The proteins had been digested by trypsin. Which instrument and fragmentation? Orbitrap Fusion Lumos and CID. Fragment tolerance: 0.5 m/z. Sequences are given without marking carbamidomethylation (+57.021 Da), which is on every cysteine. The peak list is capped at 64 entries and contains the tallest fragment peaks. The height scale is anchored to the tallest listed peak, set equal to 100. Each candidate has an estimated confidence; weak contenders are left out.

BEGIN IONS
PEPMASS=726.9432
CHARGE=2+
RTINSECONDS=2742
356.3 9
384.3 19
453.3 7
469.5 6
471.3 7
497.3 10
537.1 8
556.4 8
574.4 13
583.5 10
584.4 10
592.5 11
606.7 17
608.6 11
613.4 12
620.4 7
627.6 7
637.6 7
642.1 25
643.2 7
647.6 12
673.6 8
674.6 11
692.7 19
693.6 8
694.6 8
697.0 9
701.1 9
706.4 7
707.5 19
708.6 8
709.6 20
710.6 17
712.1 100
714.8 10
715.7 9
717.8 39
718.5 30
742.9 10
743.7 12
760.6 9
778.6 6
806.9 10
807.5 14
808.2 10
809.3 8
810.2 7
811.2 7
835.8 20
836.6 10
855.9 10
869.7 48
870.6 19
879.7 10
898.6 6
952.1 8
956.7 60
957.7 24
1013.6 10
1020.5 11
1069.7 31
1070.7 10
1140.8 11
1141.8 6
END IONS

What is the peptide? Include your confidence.
GAIAALSPVVGEIKK
Estimated probability: 0.99

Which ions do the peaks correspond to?
a5 356.3, b5 384.3, a6 469.5, b6 497.3, y5 574.4, b7 584.4, y12²⁺ 606.7, y6 673.6, precursor-H2O²⁺ 717.8, y8 869.7, y8+i 870.6, b10 879.7, y9 956.7, y9+i 957.7, y10 1069.7, y10+i 1070.7, y11 1140.8, y11+i 1141.8